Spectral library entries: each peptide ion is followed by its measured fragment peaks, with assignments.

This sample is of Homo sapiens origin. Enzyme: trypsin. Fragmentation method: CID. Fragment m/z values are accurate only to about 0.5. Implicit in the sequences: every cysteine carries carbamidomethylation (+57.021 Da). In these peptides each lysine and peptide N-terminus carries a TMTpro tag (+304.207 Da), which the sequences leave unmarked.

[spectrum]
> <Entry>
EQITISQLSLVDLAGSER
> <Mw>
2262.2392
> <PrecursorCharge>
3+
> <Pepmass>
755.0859
ProductMz | Abundance % | ion
448.24 | 100 | y4
908.48 | 96 | b14^2
909.07 | 75 | 
609.36 | 65 | 
700.39 | 62 | b10-H2O^2
643.83 | 57 | 
846.43 | 54 | y8
889.50 | 45 | b5
747.36 | 41 | y7
872.95 | 38 | b13^2
873.45 | 37 | 
700.98 | 31 | 
519.23 | 29 | y5
1046.56 | 23 | y10
391.21 | 21 | y3
937.47 | 20 | 
609.87 | 20 | 
652.85 | 20 | b9^2
436.25 | 20 | 
758.93 | 18 | b11^2
936.98 | 18 | b15^2
632.32 | 16 | y6
644.43 | 15 | y12^2
675.41 | 15 | b3
847.39 | 15 | y8 isotope
743.48 | 15 | 
430.21 | 14 | y4-H2O
743.04 | 13 | 
816.45 | 13 | b12^2
959.52 | 13 | y9
449.21 | 12 | y4 isotope
709.56 | 12 | b10^2
1000.92 | 11 | 
890.47 | 11 | b5 isotope
445.23 | 11 | 
552.80 | 10 | 
776.42 | 10 | b4
737.35 | 10 | 
653.37 | 9 | 
759.48 | 9 | 
Certainty: 99%

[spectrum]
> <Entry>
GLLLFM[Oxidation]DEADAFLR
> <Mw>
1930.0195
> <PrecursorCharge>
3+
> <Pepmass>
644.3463
ProductMz | Abundance % | ion
701.46 | 100 | b4
588.33 | 45 | b3
749.29 | 43 | b11^2
616.22 | 43 | y10^2
848.53 | 43 | b5
702.49 | 42 | b4 isotope
435.24 | 41 | y3
936.38 | 38 | y8
498.23 | 37 | 
621.30 | 36 | y5
822.87 | 36 | b12^2
692.34 | 34 | y6
822.36 | 33 | 
424.71 | 31 | 
748.77 | 30 | 
937.40 | 27 | y8 isotope
288.15 | 26 | y2
879.39 | 25 | b13^2
615.65 | 23 | 
498.69 | 23 | 
620.80 | 20 | b8^2
1083.43 | 18 | y9
849.46 | 18 | b5 isotope
693.36 | 18 | y6 isotope
823.38 | 17 | 
506.25 | 16 | y4
878.94 | 16 | 
821.40 | 16 | y7
542.18 | 15 | y9^2
620.32 | 15 | 
623.31 | 15 | 
542.65 | 14 | 
425.22 | 13 | 
555.75 | 12 | b7^2
589.36 | 12 | b3 isotope
879.90 | 12 | 
713.25 | 11 | b10^2
749.79 | 11 | 
622.27 | 11 | y5 isotope
713.76 | 11 | 
Certainty: 99%

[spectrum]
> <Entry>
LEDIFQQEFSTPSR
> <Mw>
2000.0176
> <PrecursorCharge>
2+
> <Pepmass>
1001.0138
ProductMz | Abundance % | ion
1339.69 | 100 | y11
662.42 | 85 | b3
1226.63 | 59 | y10
1845.83 | 56 | 
1846.85 | 54 | 
983.00 | 49 | 
952.47 | 47 | 
951.46 | 44 | y8
1454.68 | 44 | y12
1844.87 | 43 | 
1840.86 | 42 | 
926.42 | 42 | 
1583.73 | 40 | y13
922.53 | 40 | b5
978.99 | 39 | 
1050.58 | 37 | b6
983.49 | 36 | 
970.55 | 35 | 
1340.67 | 35 | y11 isotope
1307.67 | 34 | b8
694.32 | 32 | y6
1059.42 | 32 | 
547.33 | 31 | y5 or b2
1295.73 | 30 | 
1150.81 | 30 | 
1079.51 | 29 | y9
1843.90 | 28 | 
892.02 | 28 | 
775.38 | 28 | b4
960.90 | 27 | 
979.51 | 26 | 
1059.86 | 25 | 
451.31 | 25 | 
981.31 | 24 | 
992.47 | 24 | 
974.33 | 24 | 
418.28 | 23 | b1
991.97 | 23 | precursor-H2O^2
979.89 | 23 | 
1178.56 | 22 | b7
Certainty: 99%